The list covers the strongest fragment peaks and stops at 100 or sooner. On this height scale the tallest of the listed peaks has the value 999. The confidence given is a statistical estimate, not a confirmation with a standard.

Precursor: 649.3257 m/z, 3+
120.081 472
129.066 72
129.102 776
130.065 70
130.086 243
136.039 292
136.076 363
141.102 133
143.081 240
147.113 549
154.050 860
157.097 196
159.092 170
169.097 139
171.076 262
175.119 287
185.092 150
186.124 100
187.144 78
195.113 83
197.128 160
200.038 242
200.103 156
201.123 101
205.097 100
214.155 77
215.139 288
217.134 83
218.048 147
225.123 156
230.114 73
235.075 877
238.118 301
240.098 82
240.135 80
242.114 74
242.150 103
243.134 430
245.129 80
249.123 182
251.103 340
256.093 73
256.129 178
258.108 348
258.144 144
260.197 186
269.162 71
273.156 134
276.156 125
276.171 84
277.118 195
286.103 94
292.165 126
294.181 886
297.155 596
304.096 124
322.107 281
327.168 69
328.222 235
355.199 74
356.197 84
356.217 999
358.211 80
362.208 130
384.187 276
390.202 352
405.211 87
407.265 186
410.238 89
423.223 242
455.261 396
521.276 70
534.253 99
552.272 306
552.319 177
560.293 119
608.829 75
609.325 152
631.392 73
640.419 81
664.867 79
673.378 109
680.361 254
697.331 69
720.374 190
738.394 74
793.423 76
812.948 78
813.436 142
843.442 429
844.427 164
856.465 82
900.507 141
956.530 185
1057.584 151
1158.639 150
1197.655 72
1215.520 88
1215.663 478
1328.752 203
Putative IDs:
#1 SM[Oxidation]SPAQLGTTIYKEFEK - 99%
Mods: oxidation on M2 | Monoisotopic mass: 1944.9503 Da | Precursor mass error: +2.6 ppm | Precursor neutral mass: 1944.955 Da
Labelled peaks:
* 235.075 = b2
* 129.102 = y1-H2O
* 297.155 = internal-PAQ
* 147.113 = y1
* 120.081 = immonium F
* 136.076 = immonium Y
* 258.108 = b3-CH4SO
* 552.272 = y4
* 238.118 = internal-SPA-H2O
* 322.107 = b3
* 384.187 = internal-SPAQ
* 171.076 = b2-CH4SO
* 680.361 = y5
* 130.086 = y1-NH3
* 423.223 = y3
* 720.374 = y12-NH3++
* 256.129 = internal-SPA
* 258.144 = y2-H2O
* 276.156 = y2
* 304.096 = b3-H2O
* 534.253 = y4-H2O
* 410.238 = internal-PAQL
* 405.211 = y3-H2O
* 856.465 = y15++
* 664.867 = y11++
* 812.948 = y14++

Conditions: The origin of the sample is Homo sapiens. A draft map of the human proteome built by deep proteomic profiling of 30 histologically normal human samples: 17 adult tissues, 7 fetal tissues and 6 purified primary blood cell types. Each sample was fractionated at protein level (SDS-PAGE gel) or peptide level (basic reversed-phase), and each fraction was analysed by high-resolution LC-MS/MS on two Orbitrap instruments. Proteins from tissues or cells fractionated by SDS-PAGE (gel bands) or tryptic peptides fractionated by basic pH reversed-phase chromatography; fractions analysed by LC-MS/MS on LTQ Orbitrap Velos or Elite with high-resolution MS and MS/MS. The sample: clinical group: histologically normal; time: fetal; material: gut; extract: basic reversed-phase peptide fractionation; method: basic reversed-phase fractionation, LTQ Orbitrap Elite; fraction: 18. Note that fragmentation was by HCD.